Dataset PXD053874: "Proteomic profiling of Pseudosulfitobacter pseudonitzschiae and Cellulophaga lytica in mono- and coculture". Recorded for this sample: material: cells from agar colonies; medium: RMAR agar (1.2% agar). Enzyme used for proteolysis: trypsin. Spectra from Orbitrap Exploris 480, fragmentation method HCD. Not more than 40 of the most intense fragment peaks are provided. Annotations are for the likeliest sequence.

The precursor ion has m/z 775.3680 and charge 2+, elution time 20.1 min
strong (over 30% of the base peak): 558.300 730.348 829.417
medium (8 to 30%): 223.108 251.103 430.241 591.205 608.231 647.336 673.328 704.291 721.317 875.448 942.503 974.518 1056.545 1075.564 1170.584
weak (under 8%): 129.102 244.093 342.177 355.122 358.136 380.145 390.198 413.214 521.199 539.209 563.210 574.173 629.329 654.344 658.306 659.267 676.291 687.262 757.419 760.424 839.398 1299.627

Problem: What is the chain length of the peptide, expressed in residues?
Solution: Its length is 15 residues.

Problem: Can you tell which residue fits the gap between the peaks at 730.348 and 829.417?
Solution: The two peaks differ by 99.069; this matches valine (V), residue mass 99.068.

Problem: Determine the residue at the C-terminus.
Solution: R (arginine).

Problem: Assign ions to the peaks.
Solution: 430.241 y4, 558.300 y6 +GA, 673.328 y7 +D, 730.348 y8 +G, 829.417 y9 +V, 942.503 y10 +I, 1056.545 y11 +N, 1170.584 y12 +N, 1299.627 y13 +E, 251.103 b2 +SY, 380.145 b3 +E, 608.231 b5 +NN, 721.317 b6 +I, 413.214 y4-NH3, 591.205 b5-NH3, 704.291 b6-NH3, 223.108 a2, 244.093 internal EN, 342.177 internal NNI, 358.136 internal ENN, 521.199 internal YENN

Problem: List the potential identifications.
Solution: SYENNIVGDGAPTGR (confidence 99%)
Probably co-isolated: EENTTVDISAVNEK (2+), giving 390.198 y3, 647.336 y6, 760.424 y7, 875.448 y8, 974.518 y9, 1075.564 y10